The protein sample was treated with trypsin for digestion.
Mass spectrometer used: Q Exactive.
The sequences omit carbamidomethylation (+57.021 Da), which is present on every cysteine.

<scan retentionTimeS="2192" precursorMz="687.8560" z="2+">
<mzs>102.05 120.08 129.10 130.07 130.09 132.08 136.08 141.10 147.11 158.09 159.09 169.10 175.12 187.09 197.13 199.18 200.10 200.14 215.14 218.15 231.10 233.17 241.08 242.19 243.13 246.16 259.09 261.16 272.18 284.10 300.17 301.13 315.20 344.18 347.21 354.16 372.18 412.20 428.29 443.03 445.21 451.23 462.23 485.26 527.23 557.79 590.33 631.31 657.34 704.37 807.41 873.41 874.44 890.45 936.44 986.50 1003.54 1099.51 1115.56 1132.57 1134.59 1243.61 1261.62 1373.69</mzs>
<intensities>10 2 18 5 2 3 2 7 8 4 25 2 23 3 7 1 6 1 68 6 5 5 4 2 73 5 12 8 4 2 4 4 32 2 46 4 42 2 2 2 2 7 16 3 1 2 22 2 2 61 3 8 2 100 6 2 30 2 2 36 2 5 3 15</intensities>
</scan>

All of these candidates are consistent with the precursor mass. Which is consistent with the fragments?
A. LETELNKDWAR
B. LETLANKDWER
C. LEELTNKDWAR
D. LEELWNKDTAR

(D)

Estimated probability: 99%
Peak labels: y1 at 175.12; y2 at 246.16; y3 at 347.21; y4 at 462.23; y5 at 590.33; y6 at 704.37; y7 at 890.45; y8 at 1003.54; y9 at 1132.57; y10 at 1261.62; y10++ at 631.31; b2 at 243.13; b3 at 372.18; b4 at 485.26; y1-NH3 at 158.09; y4-NH3 at 445.21; y7-NH3 at 873.41; y9-NH3 at 1115.56; y9-H2O++ at 557.79; y10-H2O at 1243.61; b3-H2O at 354.16; a2 at 215.14; a3 at 344.18; int(EE-CO) at 231.10; int(EE-H2O) at 241.08; int(EE) at 259.09; int(LW-CO) at 272.18; int(LW) at 300.17; int(WN) at 301.13; immonium E at 102.05; immonium W at 159.09